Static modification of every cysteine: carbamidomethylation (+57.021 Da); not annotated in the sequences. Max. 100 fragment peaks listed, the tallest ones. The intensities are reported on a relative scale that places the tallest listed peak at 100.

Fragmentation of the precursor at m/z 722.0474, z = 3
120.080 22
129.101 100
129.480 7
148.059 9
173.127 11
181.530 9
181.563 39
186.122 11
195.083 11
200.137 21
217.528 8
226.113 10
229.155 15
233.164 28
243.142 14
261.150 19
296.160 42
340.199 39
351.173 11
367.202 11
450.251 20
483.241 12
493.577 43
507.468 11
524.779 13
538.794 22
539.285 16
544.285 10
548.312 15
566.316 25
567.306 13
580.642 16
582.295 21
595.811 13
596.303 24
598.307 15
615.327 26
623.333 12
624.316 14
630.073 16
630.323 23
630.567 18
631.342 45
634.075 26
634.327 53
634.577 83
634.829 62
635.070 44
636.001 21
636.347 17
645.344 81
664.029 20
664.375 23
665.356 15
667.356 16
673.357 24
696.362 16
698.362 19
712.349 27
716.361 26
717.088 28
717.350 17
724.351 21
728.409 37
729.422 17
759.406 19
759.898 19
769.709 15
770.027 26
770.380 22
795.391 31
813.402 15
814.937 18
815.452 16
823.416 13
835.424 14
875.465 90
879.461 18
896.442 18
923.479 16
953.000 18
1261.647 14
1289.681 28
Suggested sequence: (-17.03)-QALAKAGKGMHGGVPGGKQFIE
Assignment confidence: 90%
Mods: cyclisation to pyroglutamate on the N-terminus
Molecular formula: C96H154N28O27S
Theoretical neutral mass: 2163.1259 Da
Precursor error: -2.5 ppm
Matched intensity: 26%
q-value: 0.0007
Protein: Extracellular glycoprotein lacritin (LACRT, Q9GZZ8)
Residues: 97-118
Neutral mass: 2163.120 Da
Residues the ladder does not order: Q1-L3, A6-H11, P15-G17, Q19-I21
Fragment ions: immonium F 120.080 | y1 148.059 | b3 296.160 | PGGK internal 340.199 | b4 367.202 | b11 2+ 538.794 | b6-H2O 548.312 | b12 2+ 567.306 | b13 2+ 595.811 | PGGKQF internal 615.327 | b14-H2O 2+ 636.347 | b14 2+ 645.344 | y5 664.375 | precursor-NH3 3+ 716.361 | b18 2+ 814.937 | y17 2+ 835.424 | y8 875.465 | b14 1289.681

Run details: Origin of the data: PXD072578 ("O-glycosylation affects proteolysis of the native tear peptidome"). The origin of the sample is Homo sapiens. The sample: material: tear fluid; extract: endogenous peptides (10 kDa filtrate). The peptides under study were measured in the absence of a protease digestion step. The peptide ions were fragmented by HCD; the mass spectrometer was Orbitrap Eclipse.